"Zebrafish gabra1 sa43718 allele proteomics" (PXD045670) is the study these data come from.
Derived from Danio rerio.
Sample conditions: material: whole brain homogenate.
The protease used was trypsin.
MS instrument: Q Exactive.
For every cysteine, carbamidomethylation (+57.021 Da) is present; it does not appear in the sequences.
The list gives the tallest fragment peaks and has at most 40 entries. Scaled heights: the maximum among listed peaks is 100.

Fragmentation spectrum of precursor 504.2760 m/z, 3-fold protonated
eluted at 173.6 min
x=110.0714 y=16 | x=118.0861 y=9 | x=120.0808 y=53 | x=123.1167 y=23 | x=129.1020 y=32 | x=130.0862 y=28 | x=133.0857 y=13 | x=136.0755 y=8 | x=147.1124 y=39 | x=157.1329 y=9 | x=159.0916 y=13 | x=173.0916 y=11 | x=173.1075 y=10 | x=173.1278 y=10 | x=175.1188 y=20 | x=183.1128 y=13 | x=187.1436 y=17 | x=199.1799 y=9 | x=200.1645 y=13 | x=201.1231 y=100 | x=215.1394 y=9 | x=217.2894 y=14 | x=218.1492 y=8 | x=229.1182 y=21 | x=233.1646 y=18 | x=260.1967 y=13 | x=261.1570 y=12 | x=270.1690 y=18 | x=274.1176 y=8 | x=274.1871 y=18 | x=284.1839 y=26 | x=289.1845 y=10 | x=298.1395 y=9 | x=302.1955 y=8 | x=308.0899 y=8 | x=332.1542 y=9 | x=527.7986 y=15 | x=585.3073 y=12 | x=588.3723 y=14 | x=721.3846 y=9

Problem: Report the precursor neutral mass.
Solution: Take the m/z, subtract 1.00728, multiply what remains by 3, and you get 1509.806 Da.

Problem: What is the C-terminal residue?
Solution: K (lysine).

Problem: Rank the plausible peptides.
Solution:
1. DLIDSLEHNLTLK (0.99)

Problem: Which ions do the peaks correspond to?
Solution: 110.0714 -> imm. H, 129.1020 -> y1-H2O, 130.0862 -> y1-NH3, 147.1124 -> y1, 201.1231 -> a2, 229.1182 -> b2, 260.1967 -> y2, 527.7986 -> y9(2+), 585.3073 -> y10(2+), 588.3723 -> y5

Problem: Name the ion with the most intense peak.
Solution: That peak, m/z 201.1231, is a2: the first 2 residues (DL), charge 1+, minus CO.

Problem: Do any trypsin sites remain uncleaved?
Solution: It has none.

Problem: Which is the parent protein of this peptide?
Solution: Rho GTPase-activating protein gacN (si:ch211-1a19.3, A0A0R4IVF2), residues 141 to 153.

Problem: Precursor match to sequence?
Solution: The theoretical value, m/z 504.2752, yields a relative error of +1.5 ppm.